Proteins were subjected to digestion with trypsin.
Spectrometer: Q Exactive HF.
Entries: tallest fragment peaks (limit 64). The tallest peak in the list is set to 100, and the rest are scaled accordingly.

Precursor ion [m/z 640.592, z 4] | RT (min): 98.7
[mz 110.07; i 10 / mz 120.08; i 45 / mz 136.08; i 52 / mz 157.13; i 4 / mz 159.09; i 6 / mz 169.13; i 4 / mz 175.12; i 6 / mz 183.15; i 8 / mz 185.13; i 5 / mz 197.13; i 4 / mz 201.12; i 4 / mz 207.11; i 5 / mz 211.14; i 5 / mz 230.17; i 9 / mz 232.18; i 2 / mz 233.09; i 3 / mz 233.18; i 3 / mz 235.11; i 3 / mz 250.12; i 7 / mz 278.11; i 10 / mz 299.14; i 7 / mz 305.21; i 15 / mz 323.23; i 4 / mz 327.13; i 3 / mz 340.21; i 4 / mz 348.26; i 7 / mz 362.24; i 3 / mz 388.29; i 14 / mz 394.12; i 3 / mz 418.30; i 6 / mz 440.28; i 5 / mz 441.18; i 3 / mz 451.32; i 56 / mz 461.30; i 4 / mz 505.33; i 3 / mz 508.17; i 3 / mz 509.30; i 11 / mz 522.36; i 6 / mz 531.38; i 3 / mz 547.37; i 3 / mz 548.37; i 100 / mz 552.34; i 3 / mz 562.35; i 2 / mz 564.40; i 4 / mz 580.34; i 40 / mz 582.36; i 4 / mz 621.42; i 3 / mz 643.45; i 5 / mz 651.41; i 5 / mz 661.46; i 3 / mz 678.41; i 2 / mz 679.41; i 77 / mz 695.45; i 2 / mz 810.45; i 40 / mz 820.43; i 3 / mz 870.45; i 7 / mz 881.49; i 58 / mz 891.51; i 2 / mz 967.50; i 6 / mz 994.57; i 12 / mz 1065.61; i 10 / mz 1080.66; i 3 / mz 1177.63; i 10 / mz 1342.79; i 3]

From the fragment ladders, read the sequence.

Given a precursor m/z of 640.592 and a charge of 4+, the neutral mass equals 2558.339 Da.

y series, C-terminal residue first, counted from water plus a proton (19.018):
y1 451.32: +432.30 = K(+304.21)
y2 548.37: +97.05 = P
y3 661.46: +113.09 = L/I
y5 891.51: +230.05 = a mass that would fit D + D
The last y ion falls 1667.84 short of MH+, which corresponds to an unread stretch

b ions: N-terminus first, starting mass one proton (1.007):
b1 362.24: +361.23 = G with the terminal +304.21
b2 509.30: +147.06 = F
b3 580.34: +71.04 = A
b4 679.41: +99.07 = V
b5 810.45: +131.04 = M
b6 881.49: +71.04 = A
b7 994.57: +113.08 = L/I
b8 1065.61: +71.04 = A

Given the precursor mass, the b ion at 1065.61 and the y ion at 891.51 break bonds that are 603.23 apart: an unread stretch

That gives [+304.2071]-GFAVMALA<603.23><230.05>LPK[+304.2071]; these steps do not settle the rest. L = Leu or Ile.

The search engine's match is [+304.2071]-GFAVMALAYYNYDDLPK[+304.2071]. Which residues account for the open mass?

603.23: YYNY, 603.233 by calculation
230.05: DD, 230.054 by calculation
Peptide mass: 2558.338 Da (calculated).

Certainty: 99%
Annotation: y2 (548.37), b4 (679.41), b6 (881.49), y1 (451.32), imm Y (136.08), imm F (120.08), b5 (810.45), b3 (580.34), tag ion (305.21), b7 (994.57), b2 (509.30), internal YN (278.11), b8 (1065.61), internal LP-CO (183.15), internal YY-CO (299.14), internal YN-CO (250.12), internal AY-CO (207.11), a4 (651.41), internal AL (185.13), y3-H2O (643.45), internal LP (211.14), internal AL-CO (157.13), internal YY (327.13), internal YYN (441.18), internal YDD (394.12), b1 (362.24), y3 (661.46), internal AY (235.11), internal NYDD (508.17), a3 (552.34), y5 (891.51)